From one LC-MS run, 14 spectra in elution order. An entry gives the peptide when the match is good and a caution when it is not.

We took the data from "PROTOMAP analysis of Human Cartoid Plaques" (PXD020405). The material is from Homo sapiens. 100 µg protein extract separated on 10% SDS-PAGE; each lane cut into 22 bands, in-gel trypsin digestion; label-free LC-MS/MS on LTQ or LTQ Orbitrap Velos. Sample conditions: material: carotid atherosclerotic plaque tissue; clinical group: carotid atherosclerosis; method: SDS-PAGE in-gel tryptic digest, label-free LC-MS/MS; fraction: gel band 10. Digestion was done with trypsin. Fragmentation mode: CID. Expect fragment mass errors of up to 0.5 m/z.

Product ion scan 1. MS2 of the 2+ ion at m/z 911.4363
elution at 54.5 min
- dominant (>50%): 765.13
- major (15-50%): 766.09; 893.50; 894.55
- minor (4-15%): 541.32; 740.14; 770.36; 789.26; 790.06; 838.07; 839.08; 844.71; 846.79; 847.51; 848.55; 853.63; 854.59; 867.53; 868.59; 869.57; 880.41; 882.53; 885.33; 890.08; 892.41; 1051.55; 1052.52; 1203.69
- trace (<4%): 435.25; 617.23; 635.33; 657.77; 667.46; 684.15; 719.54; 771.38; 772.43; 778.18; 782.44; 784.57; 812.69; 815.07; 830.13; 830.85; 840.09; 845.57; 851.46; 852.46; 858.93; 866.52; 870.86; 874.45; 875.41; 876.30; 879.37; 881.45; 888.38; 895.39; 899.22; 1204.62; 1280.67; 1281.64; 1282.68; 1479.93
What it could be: {"DKVFQGNFDNDTHRK as its M+1 isotope": "99%"}
PTMs: none
Cleavages seen: 6 of 14
Source protein: EGF-like repeat and discoidin I-like domain-containing protein 3 (EDIL3, O43854)
Position in protein: 430-444
Residues the ladder does not order: K2-Q5, G6-F8, N10-D11, T12-R14
Marked peaks:
541.32,y4
770.36,y6
838.07,b14 2+
853.63,y14 2+
867.53,y7-H2O
885.33,y7
1051.55,b9
1203.69,y10
1204.62,y10 iso1
1280.67,b11

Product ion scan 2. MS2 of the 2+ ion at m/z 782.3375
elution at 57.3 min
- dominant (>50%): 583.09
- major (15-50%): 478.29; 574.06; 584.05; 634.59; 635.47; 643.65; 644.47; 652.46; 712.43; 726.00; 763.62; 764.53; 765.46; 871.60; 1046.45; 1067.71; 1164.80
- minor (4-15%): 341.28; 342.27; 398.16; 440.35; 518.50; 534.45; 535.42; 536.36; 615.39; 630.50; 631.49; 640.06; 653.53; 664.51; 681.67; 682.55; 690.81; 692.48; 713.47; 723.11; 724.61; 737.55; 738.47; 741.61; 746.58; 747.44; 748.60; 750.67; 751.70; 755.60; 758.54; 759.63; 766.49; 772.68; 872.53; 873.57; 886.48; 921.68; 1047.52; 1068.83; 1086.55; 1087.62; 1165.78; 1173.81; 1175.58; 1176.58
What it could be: {"LFQEC[Propionamide]C[Carbamidomethyl]PHSTDR": "90%"}
PTMs: propionamide on C5 and carbamidomethylation on C6
Cleavages seen: 8 of 11
Source protein: Heterogeneous nuclear ribonucleoprotein K (HNRNPK, P61978)
Position in protein: 180-191
Residues the ladder does not order: S9-R12
Marked peaks:
478.29,y4
615.39,y5
652.46,y10 2+
664.51,a5
692.48,b5
712.43,y6
713.47,y6 iso1
726.00,y11 2+
1046.45,y8
1047.52,y8 iso1
1086.55,b8
1087.62,b8 iso1
1175.58,y9
1176.58,y9 iso1

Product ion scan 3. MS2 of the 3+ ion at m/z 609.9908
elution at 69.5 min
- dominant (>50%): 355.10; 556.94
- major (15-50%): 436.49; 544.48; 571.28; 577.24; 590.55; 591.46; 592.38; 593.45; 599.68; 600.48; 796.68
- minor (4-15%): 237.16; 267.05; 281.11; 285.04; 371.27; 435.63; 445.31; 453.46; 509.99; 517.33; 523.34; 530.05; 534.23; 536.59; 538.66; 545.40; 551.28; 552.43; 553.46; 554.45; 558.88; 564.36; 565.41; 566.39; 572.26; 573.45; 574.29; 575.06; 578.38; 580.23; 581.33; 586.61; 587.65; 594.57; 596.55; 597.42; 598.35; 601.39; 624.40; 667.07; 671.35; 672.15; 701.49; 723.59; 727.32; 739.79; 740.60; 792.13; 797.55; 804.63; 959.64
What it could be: {"VHIHHPPEASVQIHQV": "75%"}
Marked peaks:
237.16,b2
509.99,b9 2+
544.48,b10-H2O 2+
553.46,b10 2+
571.28,b15 3+ or y15-H2O 3+
577.24,y15 3+
624.40,y5 or b5
667.07,b12 2+
671.35,y12 2+
792.13,b14 2+
796.68,y14 2+

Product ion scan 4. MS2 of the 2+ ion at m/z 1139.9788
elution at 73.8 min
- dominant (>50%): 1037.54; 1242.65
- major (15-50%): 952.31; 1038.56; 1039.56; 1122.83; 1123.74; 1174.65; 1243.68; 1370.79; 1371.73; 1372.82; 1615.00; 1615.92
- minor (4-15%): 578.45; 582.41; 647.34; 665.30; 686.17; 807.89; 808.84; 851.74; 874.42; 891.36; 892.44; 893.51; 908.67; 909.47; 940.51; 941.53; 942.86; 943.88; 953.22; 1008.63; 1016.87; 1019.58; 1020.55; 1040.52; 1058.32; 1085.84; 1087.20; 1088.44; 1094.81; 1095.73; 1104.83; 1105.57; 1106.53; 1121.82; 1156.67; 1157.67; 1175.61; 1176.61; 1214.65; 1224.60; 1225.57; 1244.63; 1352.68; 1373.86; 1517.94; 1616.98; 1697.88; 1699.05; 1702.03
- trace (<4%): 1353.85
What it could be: {"SC[Carbamidomethyl]ESNSPFPVHPGTAEC[Propionamide]C[Carbamidomethyl]TK": "70%"}
Marked peaks:
578.45,b5
582.41,y4
647.34,b6-H2O
665.30,b6
686.17,y12 2+
851.74,y15 2+
892.44,b8-NH3
893.51,b8-NH3 iso1
908.67,y16 2+
909.47,b8
940.51,y8
941.53,y8 iso1
952.31,y17 2+
1019.58,y9-H2O
1020.55,y9-NH3
1037.54,y9
1038.56,y9 iso1
1105.57,b10
1106.53,b10 iso1
1156.67,y10-H2O
1174.65,y10
1175.61,y10 iso1
1214.65,a11
1224.60,b11-H2O
1242.65,b11
1243.68,b11 iso1
1352.68,y12-H2O
1353.85,y12-H2O iso1
1370.79,y12
1371.73,y12 iso1
1517.94,y13
1615.00,y14
1615.92,y14 iso1
1697.88,b16
1699.05,b16 iso1
1702.03,y15

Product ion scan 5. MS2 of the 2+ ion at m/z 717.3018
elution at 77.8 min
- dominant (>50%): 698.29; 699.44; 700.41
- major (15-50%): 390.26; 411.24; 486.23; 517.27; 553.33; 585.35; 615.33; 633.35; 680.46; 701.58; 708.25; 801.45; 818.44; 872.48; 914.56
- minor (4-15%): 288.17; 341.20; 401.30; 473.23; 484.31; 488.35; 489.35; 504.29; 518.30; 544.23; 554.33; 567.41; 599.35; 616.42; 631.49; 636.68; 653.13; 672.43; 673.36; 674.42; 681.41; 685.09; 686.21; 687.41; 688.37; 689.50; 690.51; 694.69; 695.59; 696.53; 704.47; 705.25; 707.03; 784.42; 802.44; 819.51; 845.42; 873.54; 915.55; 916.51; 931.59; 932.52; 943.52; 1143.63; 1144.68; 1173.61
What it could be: {"EMN[Deamidated]DAATFYTNR": "98%"}
PTMs: deamidation on N3
Cleavages seen: 8 of 11
Source protein: Adenylyl cyclase-associated protein 2 (CAP2, P40123)
Position in protein: 158-169
Residues the ladder does not order: N3-D4, T10-R12
Marked peaks:
390.26,y3
401.30,y6 2+
473.23,b4-H2O
544.23,b5-H2O
553.33,y4
554.33,y4 iso1
615.33,b6-H2O
616.42,b6-H2O iso1
633.35,b6
653.13,y11 2+
700.41,y5
701.58,y5 iso1
708.25,prec-H2O 2+
784.42,y6-NH3
801.45,y6
802.44,y6 iso1
872.48,y7
873.54,y7 iso1
943.52,y8
1173.61,y10

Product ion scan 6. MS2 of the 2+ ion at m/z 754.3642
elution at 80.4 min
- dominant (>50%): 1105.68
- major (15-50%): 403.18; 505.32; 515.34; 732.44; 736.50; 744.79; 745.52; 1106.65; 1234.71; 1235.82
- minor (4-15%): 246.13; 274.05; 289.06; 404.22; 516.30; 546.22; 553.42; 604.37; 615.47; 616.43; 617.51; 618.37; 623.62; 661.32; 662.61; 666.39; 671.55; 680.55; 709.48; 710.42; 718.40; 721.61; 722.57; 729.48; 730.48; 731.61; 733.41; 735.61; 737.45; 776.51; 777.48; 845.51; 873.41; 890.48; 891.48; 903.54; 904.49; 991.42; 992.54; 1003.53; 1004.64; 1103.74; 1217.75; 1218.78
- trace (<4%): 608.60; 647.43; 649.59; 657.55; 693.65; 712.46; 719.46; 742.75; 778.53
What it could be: {"C[Propionamide]VEPYIQVSENR": "75%"}
Marked peaks:
246.13,a2
274.05,b2
403.18,b3
404.22,b3 iso1
505.32,y4
553.42,y9 2+
604.37,y5
732.44,y6
733.41,y6 iso1
745.52,prec-H2O 2+
776.51,b6
777.48,b6 iso1
845.51,y7
904.49,b7
1003.53,b8
1004.64,b8 iso1
1105.68,y9
1106.65,y9 iso1
1234.71,y10
1235.82,y10 iso1

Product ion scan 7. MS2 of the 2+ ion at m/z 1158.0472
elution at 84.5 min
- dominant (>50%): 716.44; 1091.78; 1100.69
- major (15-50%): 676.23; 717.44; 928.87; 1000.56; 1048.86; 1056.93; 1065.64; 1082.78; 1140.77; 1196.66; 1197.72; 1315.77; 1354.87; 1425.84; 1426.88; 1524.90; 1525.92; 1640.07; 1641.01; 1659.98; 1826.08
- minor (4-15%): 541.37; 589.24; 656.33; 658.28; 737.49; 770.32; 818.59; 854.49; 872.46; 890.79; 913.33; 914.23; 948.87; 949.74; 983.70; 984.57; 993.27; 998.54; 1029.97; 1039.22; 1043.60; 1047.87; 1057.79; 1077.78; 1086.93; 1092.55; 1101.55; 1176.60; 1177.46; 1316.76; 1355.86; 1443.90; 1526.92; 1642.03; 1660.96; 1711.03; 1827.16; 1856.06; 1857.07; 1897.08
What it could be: {"VGDSTPVSEKPVSAAVDAN[Deamidated]ASESP": "95%"}
PTMs: deamidation on N19
Cleavages seen: 13 of 23
Source protein: Golgi reassembly-stacking protein 2 (GORASP2, Q9H8Y8)
Position in protein: 429-452
Residues the ladder does not order: V1-T5, P6-V7, S8-E9, P11-V12, S13-A14, S21-S23
Marked peaks:
656.33,b7
676.23,y7
854.49,b9-H2O
872.46,b9
928.87,y19 2+
983.70,b10-NH3
1000.56,b10
1091.78,b23-H2O 2+
1100.69,b23 2+
1196.66,b12
1197.72,b12 iso1
1315.77,y14
1316.76,y14 iso1
1354.87,b14
1355.86,b14 iso1
1425.84,b15
1426.88,b15 iso1
1443.90,y15
1524.90,b16
1525.92,b16 iso1
1640.07,b17
1641.01,b17 iso1
1659.98,y17
1660.96,y17 iso1
1711.03,b18
1826.08,b19
1827.16,b19 iso1
1856.06,y19
1857.07,y19 iso1
1897.08,b20

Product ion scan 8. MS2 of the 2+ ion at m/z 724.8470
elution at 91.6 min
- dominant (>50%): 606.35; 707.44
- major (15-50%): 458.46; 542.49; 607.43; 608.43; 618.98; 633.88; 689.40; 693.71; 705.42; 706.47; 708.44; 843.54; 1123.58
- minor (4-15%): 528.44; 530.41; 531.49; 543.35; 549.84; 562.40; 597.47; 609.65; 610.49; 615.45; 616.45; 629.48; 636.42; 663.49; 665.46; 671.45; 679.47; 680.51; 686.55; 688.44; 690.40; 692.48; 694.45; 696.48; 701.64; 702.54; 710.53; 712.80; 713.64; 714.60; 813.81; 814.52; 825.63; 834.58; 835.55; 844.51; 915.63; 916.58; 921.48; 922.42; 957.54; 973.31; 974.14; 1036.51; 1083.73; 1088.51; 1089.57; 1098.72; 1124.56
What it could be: {"VLISDSLDPC[Propionamide]C[Carbamidomethyl]R": "70%"}
Marked peaks:
528.44,b5
562.40,y9 2+
597.47,b6-H2O
606.35,y4
607.43,y4 iso1
615.45,b6
618.98,y10 2+
710.53,b7-H2O
834.58,y6
835.55,y6 iso1
843.54,b8
844.51,b8 iso1
921.48,y7
922.42,y7 iso1
1036.51,y8
1123.58,y9
1124.56,y9 iso1

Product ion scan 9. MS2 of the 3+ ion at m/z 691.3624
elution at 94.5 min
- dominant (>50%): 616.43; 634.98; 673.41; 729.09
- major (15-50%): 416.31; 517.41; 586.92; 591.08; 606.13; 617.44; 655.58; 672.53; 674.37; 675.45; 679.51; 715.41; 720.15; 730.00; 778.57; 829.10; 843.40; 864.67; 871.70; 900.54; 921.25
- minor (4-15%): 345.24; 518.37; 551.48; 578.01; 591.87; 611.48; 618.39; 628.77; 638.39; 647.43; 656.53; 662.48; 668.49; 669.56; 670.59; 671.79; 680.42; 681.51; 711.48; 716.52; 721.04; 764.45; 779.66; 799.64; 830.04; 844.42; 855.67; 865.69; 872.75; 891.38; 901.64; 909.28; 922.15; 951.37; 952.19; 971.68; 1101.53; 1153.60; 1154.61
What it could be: {"GLC[Carbamidomethyl]GSC[Carbamidomethyl]NK[Methyl]PIAGQVVTALGR": "85%"}
PTMs: carbamidomethylation on C3, carbamidomethylation on C6 and methylation on K8
Cleavages seen: 14 of 19
Source protein: Transforming growth factor beta-1-induced transcript 1 protein (TGFB1I1, O43294)
Position in protein: 226-245
Residues the ladder does not order: G4-S5, C6-N7, P9-I10, G12-Q13, G19-R20
Marked peaks:
345.24,y3
416.31,y4
517.41,y5
518.37,y5 iso1
551.48,b10 2+
586.92,b11 2+
591.08,y12 2+
616.43,y6
617.44,y6 iso1
634.98,y18 3+
662.48,y13 2+
672.53,y19 3+
679.51,b13 2+
715.41,y7
716.52,y7 iso1
729.09,b14 2+
778.57,b15 2+
799.64,y15 2+
829.10,b16 2+
843.40,y8 or y16 2+
864.67,b17 2+
871.70,y17 2+
891.38,b8
900.54,y9
901.64,y9 iso1
921.25,b18 2+
951.37,y18 2+
971.68,y10
1101.53,b10

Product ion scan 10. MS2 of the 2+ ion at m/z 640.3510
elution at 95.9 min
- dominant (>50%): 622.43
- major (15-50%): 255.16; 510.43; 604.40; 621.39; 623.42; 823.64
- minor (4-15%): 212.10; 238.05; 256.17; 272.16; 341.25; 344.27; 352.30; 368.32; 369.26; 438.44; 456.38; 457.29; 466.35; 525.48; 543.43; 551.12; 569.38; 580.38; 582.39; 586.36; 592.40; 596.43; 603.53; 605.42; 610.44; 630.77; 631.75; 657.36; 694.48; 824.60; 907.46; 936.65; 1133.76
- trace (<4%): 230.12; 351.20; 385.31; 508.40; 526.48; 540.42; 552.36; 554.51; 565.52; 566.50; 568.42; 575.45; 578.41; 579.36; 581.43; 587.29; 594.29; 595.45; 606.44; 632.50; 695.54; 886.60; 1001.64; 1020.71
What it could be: {"[Formyl]-GSGNLEAIHIIK": "85%"}
PTMs: formylation on the N-terminus
Cleavages seen: 10 of 11
Source protein: T-complex protein 1 subunit beta (CCT2, P78371)
Position in protein: 192-203
Residues the ladder does not order: G1-S2
Marked peaks:
212.10,b3-H2O
230.12,b3
344.27,b4
457.29,b5
510.43,y4
554.51,y10 2+
569.38,b6-NH3
586.36,b6
587.29,b6 iso1
657.36,b7
694.48,y6
695.54,y6 iso1
823.64,y7
824.60,y7 iso1
907.46,b9
936.65,y8
1020.71,b10
1133.76,b11

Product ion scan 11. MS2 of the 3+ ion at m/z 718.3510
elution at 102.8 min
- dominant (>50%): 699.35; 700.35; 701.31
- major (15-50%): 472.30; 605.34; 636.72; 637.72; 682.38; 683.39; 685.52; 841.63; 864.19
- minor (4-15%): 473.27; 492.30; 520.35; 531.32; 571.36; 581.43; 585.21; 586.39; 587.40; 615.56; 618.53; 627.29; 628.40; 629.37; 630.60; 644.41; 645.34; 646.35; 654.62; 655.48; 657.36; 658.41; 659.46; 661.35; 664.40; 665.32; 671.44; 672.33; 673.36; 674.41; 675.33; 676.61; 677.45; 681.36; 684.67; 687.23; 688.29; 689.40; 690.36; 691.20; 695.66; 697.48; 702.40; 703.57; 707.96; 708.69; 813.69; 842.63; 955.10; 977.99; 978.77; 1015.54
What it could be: not identified

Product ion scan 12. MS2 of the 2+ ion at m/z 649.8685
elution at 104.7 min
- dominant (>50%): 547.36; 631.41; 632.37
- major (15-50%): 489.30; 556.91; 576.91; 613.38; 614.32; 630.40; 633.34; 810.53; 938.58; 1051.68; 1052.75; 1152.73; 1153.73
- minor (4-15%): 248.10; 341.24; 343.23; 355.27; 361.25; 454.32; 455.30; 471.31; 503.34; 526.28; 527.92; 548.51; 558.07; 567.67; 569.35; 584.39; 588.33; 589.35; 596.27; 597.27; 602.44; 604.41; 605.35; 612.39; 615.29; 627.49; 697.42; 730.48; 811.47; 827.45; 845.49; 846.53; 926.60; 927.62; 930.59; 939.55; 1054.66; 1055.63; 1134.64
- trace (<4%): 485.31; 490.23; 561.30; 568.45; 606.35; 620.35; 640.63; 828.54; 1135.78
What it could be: {"IIGAVDQIQLTQ": "99%"}
PTMs: none
Cleavages seen: 8 of 11
Source protein: Caveolae-associated protein 1 (CAVIN1, Q6NZI2)
Position in protein: 61-72
Residues the ladder does not order: I1-A4
Marked peaks:
248.10,y2
343.23,y3-H2O
355.27,b4
361.25,y3
454.32,b5
455.30,b5 iso1
471.31,y4-H2O
489.30,y4
490.23,y4 iso1
569.35,b6
584.39,y5-H2O
602.44,y5
697.42,b7
730.48,y6
810.53,b8
811.47,b8 iso1
827.45,y7-H2O
845.49,y7
846.53,y7 iso1
926.60,y8-H2O
938.58,b9
939.55,b9 iso1
1051.68,b10
1052.75,b10 iso1
1054.66,y10-H2O
1134.64,b11-H2O
1152.73,b11
1153.73,b11 iso1

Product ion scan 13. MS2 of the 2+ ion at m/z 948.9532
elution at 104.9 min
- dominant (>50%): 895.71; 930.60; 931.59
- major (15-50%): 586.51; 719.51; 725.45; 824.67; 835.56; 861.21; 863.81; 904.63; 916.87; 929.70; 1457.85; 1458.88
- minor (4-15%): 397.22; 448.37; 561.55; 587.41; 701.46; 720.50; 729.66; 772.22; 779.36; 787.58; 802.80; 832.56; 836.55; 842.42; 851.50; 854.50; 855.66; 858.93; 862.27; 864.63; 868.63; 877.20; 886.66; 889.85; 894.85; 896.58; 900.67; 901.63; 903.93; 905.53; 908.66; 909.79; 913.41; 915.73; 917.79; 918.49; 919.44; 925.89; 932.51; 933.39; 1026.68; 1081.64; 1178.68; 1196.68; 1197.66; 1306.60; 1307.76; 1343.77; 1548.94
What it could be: {"LNLVNM[Oxidation]N[Deamidated]NIENYVDSK": "80%", "LNLVNM[Oxidation]NN[Deamidated]IENYVDSK": "15%"}
The doubt is over which residue is modified.
Source protein: Fibroleukin (FGL2, Q14314)
Position in protein: 161-176
Marked peaks, taking the likeliest candidate:
448.37,y4
701.46,b6
725.45,y6
729.66,y12 2+
835.56,y14 2+
854.50,y7
930.60,b8
1026.68,b9-NH3
1081.64,y9
1178.68,y10-H2O
1196.68,y10
1197.66,y10 iso1
1343.77,y11
1457.85,y12
1548.94,b13

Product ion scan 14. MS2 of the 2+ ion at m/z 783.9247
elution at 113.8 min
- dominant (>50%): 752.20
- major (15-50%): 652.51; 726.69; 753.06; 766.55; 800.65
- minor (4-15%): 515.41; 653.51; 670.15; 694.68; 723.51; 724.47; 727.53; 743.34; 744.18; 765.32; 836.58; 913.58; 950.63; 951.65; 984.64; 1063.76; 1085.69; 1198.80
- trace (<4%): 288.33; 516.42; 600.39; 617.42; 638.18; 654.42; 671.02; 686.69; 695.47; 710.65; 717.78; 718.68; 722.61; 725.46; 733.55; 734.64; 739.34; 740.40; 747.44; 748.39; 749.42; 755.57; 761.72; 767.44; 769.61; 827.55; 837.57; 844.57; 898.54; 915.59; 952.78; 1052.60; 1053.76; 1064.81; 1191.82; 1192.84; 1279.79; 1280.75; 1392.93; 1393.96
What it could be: {"N[Deamidated]LM[Oxidation]QLNLAHNILR": "80%", "NLM[Oxidation]Q[Deamidated]LNLAHNILR": "15%"}
The doubt is over which residue is modified.
Source protein: Prolargin (PRELP, P51888)
Position in protein: 222-234
Marked peaks, taking the likeliest candidate:
288.33,y2
515.41,y4
516.42,y4 iso1
600.39,b5-NH3
617.42,b5
652.51,y5
653.51,y5 iso1
670.15,y11 2+
723.51,y6
724.47,y6 iso1
726.69,y12 2+
827.55,b7-NH3
836.58,y7
837.57,y7 iso1
844.57,b7
898.54,b8-NH3
915.59,b8
950.63,y8
951.65,y8 iso1
1052.60,b9
1053.76,b9 iso1
1063.76,y9
1064.81,y9 iso1
1191.82,y10
1192.84,y10 iso1
1279.79,b11
1280.75,b11 iso1
1392.93,b12
1393.96,b12 iso1